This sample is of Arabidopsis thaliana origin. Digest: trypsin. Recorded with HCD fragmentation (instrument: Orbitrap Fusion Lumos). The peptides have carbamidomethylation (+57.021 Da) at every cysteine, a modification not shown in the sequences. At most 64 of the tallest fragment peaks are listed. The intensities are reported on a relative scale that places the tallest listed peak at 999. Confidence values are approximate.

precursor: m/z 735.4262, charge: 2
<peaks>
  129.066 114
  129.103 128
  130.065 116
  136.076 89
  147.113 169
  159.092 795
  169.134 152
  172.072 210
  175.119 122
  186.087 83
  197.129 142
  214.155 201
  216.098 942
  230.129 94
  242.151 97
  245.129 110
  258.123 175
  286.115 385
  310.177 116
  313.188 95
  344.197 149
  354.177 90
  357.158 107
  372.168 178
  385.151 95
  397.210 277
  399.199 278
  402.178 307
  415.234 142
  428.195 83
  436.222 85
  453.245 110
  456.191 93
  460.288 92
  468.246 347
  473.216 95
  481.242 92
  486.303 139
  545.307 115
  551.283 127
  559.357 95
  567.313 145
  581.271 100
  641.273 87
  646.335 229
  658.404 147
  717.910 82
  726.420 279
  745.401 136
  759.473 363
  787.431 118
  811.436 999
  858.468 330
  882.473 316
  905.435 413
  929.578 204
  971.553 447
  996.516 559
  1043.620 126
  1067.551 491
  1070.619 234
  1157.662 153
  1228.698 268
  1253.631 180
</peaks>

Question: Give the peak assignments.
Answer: y1+ 175.119 | a2+ 214.155 | b2+ 242.151 | b3+ 313.188 | y4+ 460.288 | y5+ 559.357 | b6-NH3+ 581.271 | p-H2O++ 726.420 | y7+ 759.473 | y9+ 929.578 | y10+ 1043.620 | y11+ 1157.662 | y12+ 1228.698

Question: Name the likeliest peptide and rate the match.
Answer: QLANNGITVVLTAR 99%
Likely interfering peptide: TNWANAPFVASYK [z=2] - y1+ 147.113 | b2+ 216.098 | y2+ 310.177 | y3+ 397.210 | b3+ 402.178 | y4+ 468.246 | b4+ 473.216 | y5+ 567.313 | y7+ 811.436 | y8+ 882.473 | y9+ 996.516 | y10+ 1067.551 | y11+ 1253.631